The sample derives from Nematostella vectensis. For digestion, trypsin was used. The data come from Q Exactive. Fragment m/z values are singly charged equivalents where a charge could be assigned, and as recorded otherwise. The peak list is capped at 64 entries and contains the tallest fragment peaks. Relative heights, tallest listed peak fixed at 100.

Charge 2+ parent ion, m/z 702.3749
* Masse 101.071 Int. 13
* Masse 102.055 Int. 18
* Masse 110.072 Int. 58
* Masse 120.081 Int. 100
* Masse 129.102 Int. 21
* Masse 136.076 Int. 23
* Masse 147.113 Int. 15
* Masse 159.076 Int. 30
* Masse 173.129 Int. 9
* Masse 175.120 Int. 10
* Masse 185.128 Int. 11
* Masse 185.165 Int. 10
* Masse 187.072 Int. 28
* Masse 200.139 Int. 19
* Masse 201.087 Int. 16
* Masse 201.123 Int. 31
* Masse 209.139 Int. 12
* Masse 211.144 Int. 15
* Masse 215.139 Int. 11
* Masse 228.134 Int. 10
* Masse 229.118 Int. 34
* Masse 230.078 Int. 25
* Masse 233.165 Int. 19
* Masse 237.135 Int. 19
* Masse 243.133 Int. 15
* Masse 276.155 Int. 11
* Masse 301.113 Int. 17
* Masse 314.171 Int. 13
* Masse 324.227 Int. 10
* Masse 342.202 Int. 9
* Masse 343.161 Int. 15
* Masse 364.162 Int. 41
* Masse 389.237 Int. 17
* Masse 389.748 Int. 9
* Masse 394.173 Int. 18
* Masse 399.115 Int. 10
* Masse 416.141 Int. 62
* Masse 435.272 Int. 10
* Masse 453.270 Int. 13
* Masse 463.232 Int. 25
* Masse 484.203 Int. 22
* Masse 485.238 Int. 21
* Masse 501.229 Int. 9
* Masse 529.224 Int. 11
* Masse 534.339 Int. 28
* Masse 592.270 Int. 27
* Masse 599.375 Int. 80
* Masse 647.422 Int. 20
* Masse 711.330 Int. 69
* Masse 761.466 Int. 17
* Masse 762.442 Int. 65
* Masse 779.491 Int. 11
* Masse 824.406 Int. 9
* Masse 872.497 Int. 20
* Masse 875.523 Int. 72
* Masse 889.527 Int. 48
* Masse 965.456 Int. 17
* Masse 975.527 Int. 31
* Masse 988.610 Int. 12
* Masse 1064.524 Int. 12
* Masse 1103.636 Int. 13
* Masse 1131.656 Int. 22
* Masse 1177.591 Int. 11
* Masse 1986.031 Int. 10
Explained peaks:
imm E	102.055
y1-H2O	129.102
imm Y	136.076
y1	147.113
a2	159.076
b2	187.072
y2	276.155
b3	301.113
PLL internal	324.227
DII internal	342.202
NDI internal	343.161
y3	389.237
b4-NH3	399.115
b4	416.141
PLLE internal	453.270
a5	501.229
b5	529.224
y5	599.375
y6	762.442
y7	875.523
y8	988.610
y9	1103.636
Leading candidate: DANDIIYPLLEK
Confidence in the match: 99%
Modifications: none
Calculated mass: 1402.7344 Da
Mass error: +0.6 ppm
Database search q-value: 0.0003
Observed mass: 1402.735 Da
Order not shown by the fragments: D1-A2, P8-L9